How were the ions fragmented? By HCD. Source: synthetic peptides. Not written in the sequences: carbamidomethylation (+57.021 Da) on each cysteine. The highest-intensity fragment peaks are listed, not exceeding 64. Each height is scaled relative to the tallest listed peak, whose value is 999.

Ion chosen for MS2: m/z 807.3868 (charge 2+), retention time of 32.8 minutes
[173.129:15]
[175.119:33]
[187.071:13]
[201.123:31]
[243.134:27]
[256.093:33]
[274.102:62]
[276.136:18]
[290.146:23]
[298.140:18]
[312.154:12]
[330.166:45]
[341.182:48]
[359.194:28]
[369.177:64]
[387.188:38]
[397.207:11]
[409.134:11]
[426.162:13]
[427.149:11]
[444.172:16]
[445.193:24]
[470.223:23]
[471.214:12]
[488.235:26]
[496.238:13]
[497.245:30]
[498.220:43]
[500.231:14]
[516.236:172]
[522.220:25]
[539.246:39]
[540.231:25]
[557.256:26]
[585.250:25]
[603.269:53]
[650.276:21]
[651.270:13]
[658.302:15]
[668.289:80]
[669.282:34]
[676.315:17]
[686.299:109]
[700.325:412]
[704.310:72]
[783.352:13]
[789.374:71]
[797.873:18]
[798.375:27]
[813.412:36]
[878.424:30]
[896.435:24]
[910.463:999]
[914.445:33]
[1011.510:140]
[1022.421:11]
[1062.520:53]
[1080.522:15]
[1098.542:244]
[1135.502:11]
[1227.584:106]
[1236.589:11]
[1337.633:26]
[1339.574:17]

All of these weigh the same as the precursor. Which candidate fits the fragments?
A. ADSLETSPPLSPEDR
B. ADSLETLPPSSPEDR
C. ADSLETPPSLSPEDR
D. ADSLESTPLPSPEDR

Choice D (ADSLESTPLPSPEDR). The matched b and y ions number 13 for A, 10 for B, 10 for C and 15 for D.

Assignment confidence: confident, 99%
Peak annotations:
173.129,SL-CO internal
175.119,y1+
187.071,b2+
201.123,SL internal
243.134,LE internal
256.093,b3-H2O+
274.102,b3+
290.146,y2+
312.154,SLE-H2O internal
330.166,SLE internal
359.194,a4+
369.177,b4-H2O+
387.188,b4+
445.193,DSLE internal
488.235,a5+
498.220,b5-H2O+
516.236,b5+
585.250,b6-H2O+
603.269,b6+
676.315,a7+
686.299,b7-H2O+
700.325,y6+
704.310,b7+
783.352,b8-H2O+
798.375,prec-H2O++
813.412,y7+
896.435,b9-H2O+
910.463,y8+
914.445,b9+
1011.510,b10+
1080.522,b11-H2O+
1098.542,b11+
1227.584,y11+